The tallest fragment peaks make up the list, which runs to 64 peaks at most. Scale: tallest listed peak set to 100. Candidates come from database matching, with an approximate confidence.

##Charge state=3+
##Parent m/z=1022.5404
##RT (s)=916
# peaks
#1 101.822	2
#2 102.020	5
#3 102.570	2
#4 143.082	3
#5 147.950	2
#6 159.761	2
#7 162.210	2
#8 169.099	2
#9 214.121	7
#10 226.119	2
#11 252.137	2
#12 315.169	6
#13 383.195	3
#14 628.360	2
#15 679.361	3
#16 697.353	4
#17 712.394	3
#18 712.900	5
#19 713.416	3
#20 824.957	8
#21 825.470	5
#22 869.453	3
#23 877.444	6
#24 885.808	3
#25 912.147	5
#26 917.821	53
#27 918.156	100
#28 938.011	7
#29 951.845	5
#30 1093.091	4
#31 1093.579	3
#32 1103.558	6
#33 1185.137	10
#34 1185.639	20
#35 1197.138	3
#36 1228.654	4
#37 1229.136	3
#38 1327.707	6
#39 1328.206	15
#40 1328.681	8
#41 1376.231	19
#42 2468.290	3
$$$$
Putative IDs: {"AAATPPTSPSPAAAPEPQPAKAEAPAKAEAAAK": "90%"}
PTMs: none
Calculated monoisotopic mass: 3064.5829 Da
Mass error: +5.4 ppm
Share of listed intensity explained: 33%
Protein: Tol-pal system protein YbgF (ygbF, A0A4P6HZ13)
Residues: 220-252
Neutral mass: 3064.599 Da
Residues whose order the peaks leave open: P6-T7, P9-S10, P11-A14, P15-E16, P17-A20, K21-K33
Ion assignments: 628.360 is y13 2+; 824.957 is y17 2+; 938.011 is y19 2+; 1093.091 is y23 2+; 1185.137 is y25 2+; 1228.654 is y26 2+; 1327.707 is y28 2+; 1376.231 is y29 2+; 143.082 is b2; 214.121 is b3; 315.169 is b4; 697.353 is b8; 383.195 is internal-PPTS; 1185.639 is y25 2+ isotope; 1328.206 is y28 2+ isotope

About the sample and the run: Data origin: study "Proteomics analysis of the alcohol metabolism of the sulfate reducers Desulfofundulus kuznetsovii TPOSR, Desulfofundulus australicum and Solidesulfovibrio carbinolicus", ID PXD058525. The peptides result from digestion with trypsin. Instrument = Orbitrap Exploris 480; fragmentation = HCD.